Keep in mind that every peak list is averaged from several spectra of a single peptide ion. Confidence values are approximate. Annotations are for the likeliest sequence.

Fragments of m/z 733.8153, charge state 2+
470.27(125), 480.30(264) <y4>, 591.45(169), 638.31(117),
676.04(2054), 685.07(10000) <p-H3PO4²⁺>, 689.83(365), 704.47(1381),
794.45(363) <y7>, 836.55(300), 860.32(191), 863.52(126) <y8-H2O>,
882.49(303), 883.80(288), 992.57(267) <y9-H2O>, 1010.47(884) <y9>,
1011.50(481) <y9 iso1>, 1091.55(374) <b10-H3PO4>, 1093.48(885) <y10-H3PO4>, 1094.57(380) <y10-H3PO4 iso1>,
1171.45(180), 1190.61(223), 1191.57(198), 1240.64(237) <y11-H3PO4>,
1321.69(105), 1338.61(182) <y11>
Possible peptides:
1. KFT(ph)ESSVQSDMK	weak
2. KFTES(ph)SVQSDMK	weak
3. KFTESS(ph)VQSDMK	very weak

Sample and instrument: Organism(s): Plasmodium falciparum. The data were collected using CID fragmentation. The fragment scans are low resolution (about ±0.5 m/z).